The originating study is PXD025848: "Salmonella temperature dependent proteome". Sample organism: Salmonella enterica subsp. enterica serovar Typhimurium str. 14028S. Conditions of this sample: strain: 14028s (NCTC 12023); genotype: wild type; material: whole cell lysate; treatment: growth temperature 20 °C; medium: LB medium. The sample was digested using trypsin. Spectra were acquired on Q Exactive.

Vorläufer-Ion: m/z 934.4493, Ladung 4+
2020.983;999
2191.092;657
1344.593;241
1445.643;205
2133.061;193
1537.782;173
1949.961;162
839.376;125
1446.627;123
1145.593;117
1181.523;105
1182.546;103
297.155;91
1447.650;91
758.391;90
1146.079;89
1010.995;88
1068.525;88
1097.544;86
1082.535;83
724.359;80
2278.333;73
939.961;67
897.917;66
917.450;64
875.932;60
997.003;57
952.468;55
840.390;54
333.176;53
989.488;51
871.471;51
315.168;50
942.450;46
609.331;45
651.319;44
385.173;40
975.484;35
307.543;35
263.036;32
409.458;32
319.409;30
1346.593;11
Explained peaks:
333.176	y3 +EGK
609.331	y5 +YL
724.359	y6 +D
839.376	y7 +D
952.468	y8 +I
1181.523	y10 +DN
1344.593	y11 +Y
1445.643	y12 +T
1537.782	b14
939.961	b17++ +PDE
1949.961	b18 +A
975.484	b18++
2020.983	b19 +A
1010.995	b19++
2191.092	b21 +LG
1145.593	b22++ +V
315.168	y3-H2O
385.173	internal PTAD
Assignment: KVPTADLEDDRPSLPDEAALGVTYDNIDDYLEGK, 0.90
Formula: C162H252N40O61; Monoisotopic mass: 3733.7847 Da; Precursor error: -4.4 ppm; Cleavages seen: 13 of 33; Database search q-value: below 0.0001; Observed mass: 3733.768 Da